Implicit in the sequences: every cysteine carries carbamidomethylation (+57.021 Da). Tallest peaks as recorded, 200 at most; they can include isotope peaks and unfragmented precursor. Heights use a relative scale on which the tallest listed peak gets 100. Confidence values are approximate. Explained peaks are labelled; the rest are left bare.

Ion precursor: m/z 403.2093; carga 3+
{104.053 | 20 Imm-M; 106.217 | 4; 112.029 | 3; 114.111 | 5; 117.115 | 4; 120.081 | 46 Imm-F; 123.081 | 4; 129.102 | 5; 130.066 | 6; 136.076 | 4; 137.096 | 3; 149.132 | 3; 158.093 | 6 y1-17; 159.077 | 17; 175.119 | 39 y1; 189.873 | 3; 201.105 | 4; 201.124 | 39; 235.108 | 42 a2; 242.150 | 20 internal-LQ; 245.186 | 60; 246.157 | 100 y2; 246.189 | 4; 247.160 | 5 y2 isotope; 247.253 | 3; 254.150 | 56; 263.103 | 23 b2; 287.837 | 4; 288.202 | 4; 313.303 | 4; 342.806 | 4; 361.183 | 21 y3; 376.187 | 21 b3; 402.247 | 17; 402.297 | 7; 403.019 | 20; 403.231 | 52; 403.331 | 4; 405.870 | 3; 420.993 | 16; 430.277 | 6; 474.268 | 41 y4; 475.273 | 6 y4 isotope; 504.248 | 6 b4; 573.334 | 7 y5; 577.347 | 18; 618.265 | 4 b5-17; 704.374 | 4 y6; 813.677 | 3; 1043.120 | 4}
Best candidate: DFLQMVLDAR (very strong, 99%)
Chemical formula: C53H86N14O16S | Theoretical neutral mass: 1206.6067 Da | Precursor mass error: -0.5 ppm | Share of listed intensity explained: 51% | Bond coverage: 8 of 9 | Protein: Thromboxane-A synthase (TBXAS1, P24557) | Position in protein: 277-286 | Protein's organism: Homo sapiens | Precursor neutral mass: 1206.606 Da | Residues the ladder does not order: D1-F2

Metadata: The sample under study is from Homo sapiens. Recorded for this sample: material: kidney tissue; method: LC-MS/MS, Q Exactive HF. Enzyme used for proteolysis: trypsin. Fragmentation: HCD.